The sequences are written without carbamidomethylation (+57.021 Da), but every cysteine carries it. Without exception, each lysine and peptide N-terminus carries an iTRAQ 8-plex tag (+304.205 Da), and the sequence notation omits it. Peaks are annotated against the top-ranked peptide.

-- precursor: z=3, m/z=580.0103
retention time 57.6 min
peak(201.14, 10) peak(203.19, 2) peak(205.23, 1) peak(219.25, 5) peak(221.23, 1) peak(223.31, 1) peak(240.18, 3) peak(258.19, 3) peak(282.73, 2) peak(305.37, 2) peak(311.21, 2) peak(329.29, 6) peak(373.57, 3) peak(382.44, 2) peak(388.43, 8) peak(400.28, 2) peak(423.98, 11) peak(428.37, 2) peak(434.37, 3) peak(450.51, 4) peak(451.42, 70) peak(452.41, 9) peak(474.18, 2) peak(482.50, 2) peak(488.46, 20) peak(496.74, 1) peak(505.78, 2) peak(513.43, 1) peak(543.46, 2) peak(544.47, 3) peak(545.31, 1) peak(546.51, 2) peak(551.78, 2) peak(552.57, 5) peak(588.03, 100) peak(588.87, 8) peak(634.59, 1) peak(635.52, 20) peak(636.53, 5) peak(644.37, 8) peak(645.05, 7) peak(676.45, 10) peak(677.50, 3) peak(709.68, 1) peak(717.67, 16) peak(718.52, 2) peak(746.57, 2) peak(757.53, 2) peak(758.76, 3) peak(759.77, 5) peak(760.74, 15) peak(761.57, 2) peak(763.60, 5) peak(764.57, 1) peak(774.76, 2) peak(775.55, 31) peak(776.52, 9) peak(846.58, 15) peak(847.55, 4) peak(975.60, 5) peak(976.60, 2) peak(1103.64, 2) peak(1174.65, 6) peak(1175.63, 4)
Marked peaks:
451.42 → y1 +K
635.52 → y3 +AL
763.60 → y4 +Q
382.44 → y4(2+)
482.50 → y6(2+) +AE
676.45 → b3 +EEL
775.55 → b4 +V
846.58 → b5 +A
423.98 → b5(2+)
975.60 → b6 +E
488.46 → b6(2+)
1103.64 → b7 +Q
552.57 → b7(2+)
1174.65 → b8 +A
588.03 → b8(2+)
546.51 → y2-H2O
452.41 → y1 iso1
636.53 → y3 iso1
677.50 → b3 iso1
764.57 → y4 iso1
776.52 → b4 iso1
847.55 → b5 iso1
976.60 → b6 iso1
1175.63 → b8 iso1
Peptide matches:
1) EELVAEQALK: weak
2) EELVAEQAIK: weak
Mass alone cannot separate the I and L versions.
Precursor neutral mass: 1737.009 Da

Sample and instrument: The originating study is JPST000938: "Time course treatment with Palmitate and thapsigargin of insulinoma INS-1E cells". The sample was taken from Rattus rattus. Conditions of this sample: material: INS-1E insulinoma cells; strain: INS-1E. Cleaved with trypsin. The fragmentation method was CID, and the measurements were made on LTQ Orbitrap Velos. Fragment m/z values are accurate only to about 0.5.